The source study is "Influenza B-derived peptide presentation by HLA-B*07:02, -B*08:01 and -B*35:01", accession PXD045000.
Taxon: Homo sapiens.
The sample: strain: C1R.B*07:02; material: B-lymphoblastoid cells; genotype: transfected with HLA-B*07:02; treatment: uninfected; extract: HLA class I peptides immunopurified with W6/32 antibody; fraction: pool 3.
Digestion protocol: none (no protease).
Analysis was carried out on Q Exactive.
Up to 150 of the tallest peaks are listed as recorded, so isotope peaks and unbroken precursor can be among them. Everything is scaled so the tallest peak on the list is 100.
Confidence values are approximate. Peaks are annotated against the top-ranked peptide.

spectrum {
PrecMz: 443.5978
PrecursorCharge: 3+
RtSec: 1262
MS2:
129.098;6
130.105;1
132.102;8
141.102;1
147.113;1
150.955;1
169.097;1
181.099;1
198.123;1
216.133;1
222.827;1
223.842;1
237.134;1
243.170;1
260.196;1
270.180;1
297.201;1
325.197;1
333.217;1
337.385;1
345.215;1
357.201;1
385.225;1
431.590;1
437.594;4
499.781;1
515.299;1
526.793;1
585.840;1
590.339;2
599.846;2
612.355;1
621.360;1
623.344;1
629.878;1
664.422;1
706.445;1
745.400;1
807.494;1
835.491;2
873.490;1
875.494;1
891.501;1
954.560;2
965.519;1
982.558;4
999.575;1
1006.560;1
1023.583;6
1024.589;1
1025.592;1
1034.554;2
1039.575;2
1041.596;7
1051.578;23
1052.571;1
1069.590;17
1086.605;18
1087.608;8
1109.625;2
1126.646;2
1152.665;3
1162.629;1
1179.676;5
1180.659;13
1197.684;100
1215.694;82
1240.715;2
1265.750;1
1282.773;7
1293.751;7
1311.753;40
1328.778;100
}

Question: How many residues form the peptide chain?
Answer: 11 amino acid residues.

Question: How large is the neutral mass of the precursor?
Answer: Neutral mass: 1327.772 Da; formula: (m/z − 1.00728) × 3.

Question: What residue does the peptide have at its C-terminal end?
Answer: The residue is leucine or isoleucine (L/I).

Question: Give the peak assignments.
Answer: [(132.102, "y1"), (260.196, "y2"), (623.344, "y5"), (169.097, "b2"), (325.197, "b3"), (706.445, "b6"), (835.491, "b7"), (982.558, "b8"), (1069.590, "b9"), (1197.684, "b10"), (243.170, "y2-NH3"), (1240.715, "y10-NH3"), (345.215, "b6-NH3 2+"), (1051.578, "b9-H2O"), (1179.676, "b10-H2O"), (1180.659, "b10-NH3"), (590.339, "b10-H2O 2+"), (141.102, "a2"), (297.201, "a3"), (807.494, "a7"), (954.560, "a8"), (1041.596, "a9"), (437.594, "prec-H2O 3+"), (1328.778, "prec"), (745.400, "internal-PREFSK")]

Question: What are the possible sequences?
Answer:
1) APRKPREFSKL (prob. 0.98)